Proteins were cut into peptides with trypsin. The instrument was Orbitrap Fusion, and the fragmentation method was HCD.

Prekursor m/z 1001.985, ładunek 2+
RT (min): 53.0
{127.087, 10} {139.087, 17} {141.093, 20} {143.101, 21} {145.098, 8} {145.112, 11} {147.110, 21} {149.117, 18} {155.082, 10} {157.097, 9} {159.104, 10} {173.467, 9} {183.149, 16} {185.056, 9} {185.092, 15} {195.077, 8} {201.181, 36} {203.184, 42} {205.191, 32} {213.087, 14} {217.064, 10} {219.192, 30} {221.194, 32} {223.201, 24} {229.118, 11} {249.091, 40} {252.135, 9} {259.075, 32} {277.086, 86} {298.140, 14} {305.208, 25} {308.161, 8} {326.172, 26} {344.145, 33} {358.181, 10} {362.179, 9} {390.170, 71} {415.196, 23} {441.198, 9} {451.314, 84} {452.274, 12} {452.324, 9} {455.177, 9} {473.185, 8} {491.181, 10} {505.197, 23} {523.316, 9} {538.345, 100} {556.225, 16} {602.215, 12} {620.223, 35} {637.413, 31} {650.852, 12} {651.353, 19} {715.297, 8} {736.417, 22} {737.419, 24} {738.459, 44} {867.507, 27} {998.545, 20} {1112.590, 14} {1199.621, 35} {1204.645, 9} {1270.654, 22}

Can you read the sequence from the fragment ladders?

Precursor (2+) at m/z 1001.985: neutral mass 2001.955 Da.

The y series goes from the C-terminus, and its starting value is water plus a proton (19.018):
y1 451.314: +432.296 = K(+304.21)
y2 538.345: +87.031 = S
y3 637.413: +99.068 = V
y4 738.459: +101.046 = T
y5 867.507: +129.048 = E
y6 998.545: +131.038 = M
y7 1112.590: +114.045 = N
y8 1199.621: +87.031 = S
y9 1270.654: +71.033 = A
Beyond the last y ion, up to the whole peptide (MH+): 732.31 = a stretch of undetermined residues

The b series is read from the N-terminus and starts from a proton (1.007):
b2 277.086: +276.079 = maybe E + M(+15.99); order not shown
b3 390.170: +113.084 = L/I
b4 505.197: +115.027 = D
b5 620.223: +115.026 = D

Across the two ladders, b 620.223 to the complement of y 1270.654: 113.09 = L/I

So far the sequence reads [gap 276.079]LDDLASNMETVSK[iTRAQ8plex], with masses in place of the unread parts. Read L as L or I.

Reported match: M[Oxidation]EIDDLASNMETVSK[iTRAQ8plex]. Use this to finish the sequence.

M[Oxidation]E weighs 276.078, for the gap of 276.079.
Calculated mass 2001.954 Da; observed 2001.955 Da.

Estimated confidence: 99%
Interpreted peaks: 538.345 -> y2, 277.086 -> b2, 451.314 -> y1, 390.170 -> b3, 738.459 -> y4, 249.091 -> a2, 1199.621 -> y8, 620.223 -> b5, 344.145 -> int IDD, 259.075 -> b2-H2O, 637.413 -> y3, 867.507 -> y5, 326.172 -> b3-CH4SO, 505.197 -> b4, 1270.654 -> y9, 998.545 -> y6, 556.225 -> b5-CH4SO, 213.087 -> b2-CH4SO, 1112.590 -> y7, 602.215 -> b5-H2O, 229.118 -> int ID, 362.179 -> a3, 441.198 -> b4-CH4SO, 715.297 -> b6-H2O, 473.185 -> int EIDD